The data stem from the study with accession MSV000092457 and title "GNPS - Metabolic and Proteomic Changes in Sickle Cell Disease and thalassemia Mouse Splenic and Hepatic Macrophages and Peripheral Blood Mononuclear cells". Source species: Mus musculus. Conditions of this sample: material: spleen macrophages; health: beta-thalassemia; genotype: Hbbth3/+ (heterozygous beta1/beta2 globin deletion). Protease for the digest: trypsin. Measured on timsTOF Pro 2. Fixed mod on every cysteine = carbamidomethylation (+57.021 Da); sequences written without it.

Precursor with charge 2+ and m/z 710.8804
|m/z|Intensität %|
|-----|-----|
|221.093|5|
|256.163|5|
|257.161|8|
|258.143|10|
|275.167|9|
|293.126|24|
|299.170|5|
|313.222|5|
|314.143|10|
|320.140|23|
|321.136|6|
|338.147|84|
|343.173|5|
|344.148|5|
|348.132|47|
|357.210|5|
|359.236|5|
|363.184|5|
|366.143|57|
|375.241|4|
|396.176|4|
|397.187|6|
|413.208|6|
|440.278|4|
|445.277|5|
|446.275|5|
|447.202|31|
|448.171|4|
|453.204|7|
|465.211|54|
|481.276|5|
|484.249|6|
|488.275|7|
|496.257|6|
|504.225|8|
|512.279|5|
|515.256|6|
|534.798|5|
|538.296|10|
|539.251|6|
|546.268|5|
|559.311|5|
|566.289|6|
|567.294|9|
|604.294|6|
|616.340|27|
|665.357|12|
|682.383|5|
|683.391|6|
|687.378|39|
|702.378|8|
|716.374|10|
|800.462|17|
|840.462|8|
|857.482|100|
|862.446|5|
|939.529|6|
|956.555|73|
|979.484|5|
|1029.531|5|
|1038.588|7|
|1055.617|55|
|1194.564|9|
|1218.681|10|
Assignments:
256.163,int VVG
257.161,y2-H2O
258.143,y2-NH3
275.167,y2
299.170,int AVQ
314.143,int AGNA
338.147,a2
348.132,b2-H2O
357.210,y3-NH3
366.143,b2
445.277,y4
447.202,b3-H2O
465.211,b3
546.268,b4-H2O
559.311,y5
616.340,y6
687.378,y7
702.378,precursor-NH3 2+
716.374,b6-H2O
800.462,y8
840.462,y9-NH3
857.482,y9
862.446,b8
939.529,y10-NH3
956.555,y10
1038.588,y11-NH3
1055.617,y11
1218.681,y12
Leading candidate: W(ox)YVVGLAGNAVQK
P(correct): 90%
Lower-ranked matches: none in contention
Modified residues: oxidation on W1
Elemental formula: C66H101N17O18
Theoretical neutral mass: 1419.7510 Da
Precursor mass error: -3.4 ppm
Matched intensity: 74%
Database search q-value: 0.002
Measured neutral mass: 1419.746 Da
Stretches of unproven order: A10-V11, Q12-K13